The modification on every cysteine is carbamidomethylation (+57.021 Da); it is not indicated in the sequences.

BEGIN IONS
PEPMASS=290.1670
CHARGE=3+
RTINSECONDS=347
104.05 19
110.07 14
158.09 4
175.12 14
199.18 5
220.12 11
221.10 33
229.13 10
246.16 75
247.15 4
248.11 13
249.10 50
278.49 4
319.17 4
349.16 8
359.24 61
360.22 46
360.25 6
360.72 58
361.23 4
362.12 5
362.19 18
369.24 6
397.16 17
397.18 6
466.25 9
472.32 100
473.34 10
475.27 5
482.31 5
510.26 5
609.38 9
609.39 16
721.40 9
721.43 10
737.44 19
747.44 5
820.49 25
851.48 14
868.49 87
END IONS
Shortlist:
* MQHLIAR [99%]
Formula: C37H65N13O9S
Protein match: Pyruvate kinase PKM (PKM, P14618)
Residues: 377-383
Precursor neutral mass: 867.479 Da
Fragment matches: 104.05 imm M | 110.07 imm H | 158.09 y1-NH3 | 175.12 y1 | 229.13 y2-NH3 | 246.16 y2 | 359.24 y3 | 360.72 y6-NH3^2 | 397.16 b3 | 472.32 y4 | 510.26 b4 | 609.39 y5 | 737.44 y6 | 868.49 p

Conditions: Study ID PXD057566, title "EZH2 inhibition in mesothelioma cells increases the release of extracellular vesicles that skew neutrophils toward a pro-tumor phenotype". Sample source (organism): Homo sapiens. Conditions of this sample: strain: MSTO-211H; health: malignant pleural mesothelioma; material: spheroid cell lysate; treatment: untreated control; time: 72 h; setting: multicellular spheroids; method: micro-LC C18, TripleTOF 5600+, positive mode. Digestion of the proteins employed trypsin.